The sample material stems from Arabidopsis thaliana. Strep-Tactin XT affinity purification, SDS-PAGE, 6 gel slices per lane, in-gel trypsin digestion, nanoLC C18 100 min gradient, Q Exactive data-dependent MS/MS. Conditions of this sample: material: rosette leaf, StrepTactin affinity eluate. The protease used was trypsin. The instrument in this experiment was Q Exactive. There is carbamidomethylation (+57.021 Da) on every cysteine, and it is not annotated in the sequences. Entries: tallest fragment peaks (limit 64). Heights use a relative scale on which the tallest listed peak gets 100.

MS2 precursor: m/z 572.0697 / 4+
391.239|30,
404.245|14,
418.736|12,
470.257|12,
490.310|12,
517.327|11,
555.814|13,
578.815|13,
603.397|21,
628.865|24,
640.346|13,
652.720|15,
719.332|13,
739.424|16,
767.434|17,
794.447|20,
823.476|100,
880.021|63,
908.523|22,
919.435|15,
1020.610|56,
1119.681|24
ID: SENPVILFEHVLLYNLKEK 90%
Elemental formula: C107H169N25O30
Intensity explained: 58%
Backbone bonds with an ion: 8 of 18
Fragment assignments: 404.245 is y3; 517.327 is y4; 628.865 is y10^2; 794.447 is y6; 823.476 is y13^2; 880.021 is y14^2; 1020.610 is y8; 1119.681 is y9